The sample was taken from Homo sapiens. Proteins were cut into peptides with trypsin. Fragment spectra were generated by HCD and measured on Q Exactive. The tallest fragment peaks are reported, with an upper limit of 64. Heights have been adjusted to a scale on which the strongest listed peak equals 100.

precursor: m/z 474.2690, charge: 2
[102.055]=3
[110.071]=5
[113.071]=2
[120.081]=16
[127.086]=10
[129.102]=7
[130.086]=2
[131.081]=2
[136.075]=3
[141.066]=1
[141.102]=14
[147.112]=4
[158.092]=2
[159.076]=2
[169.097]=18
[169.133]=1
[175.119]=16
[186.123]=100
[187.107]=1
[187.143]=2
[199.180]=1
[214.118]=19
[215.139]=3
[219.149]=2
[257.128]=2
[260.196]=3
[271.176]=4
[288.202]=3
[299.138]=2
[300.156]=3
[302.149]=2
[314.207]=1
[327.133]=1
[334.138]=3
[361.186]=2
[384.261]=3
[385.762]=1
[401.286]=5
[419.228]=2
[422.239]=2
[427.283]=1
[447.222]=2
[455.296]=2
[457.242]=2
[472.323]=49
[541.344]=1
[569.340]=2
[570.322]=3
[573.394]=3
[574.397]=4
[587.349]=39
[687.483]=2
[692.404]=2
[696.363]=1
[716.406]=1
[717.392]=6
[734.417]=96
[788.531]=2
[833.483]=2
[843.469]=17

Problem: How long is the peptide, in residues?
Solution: Residue count: 8.

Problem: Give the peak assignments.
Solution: 175.12 is y1 +R, 288.20 is y2 +I, 401.29 is y3 +L, 472.32 is y4 +A, 587.35 is y5 +N(+0.98), 734.42 is y6 +F, 833.48 is y7 +V, 214.12 is b2 +NV, 361.19 is b3 +F, 158.09 is y1-NH3, 271.18 is y2-NH3, 384.26 is y3-NH3, 455.30 is y4-NH3, 570.32 is y5-NH3, 717.39 is y6-NH3, 186.12 is a2, 300.16 is int N(+0.98)AL, 334.14 is int FN(+0.98)A, 447.22 is int FN(+0.98)AL, 120.08 is immonium F

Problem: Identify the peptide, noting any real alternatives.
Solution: NVFN(+0.98)ALIR - 0.99

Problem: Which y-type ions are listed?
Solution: y1, y2, y3, y4, y5, y6 and y7.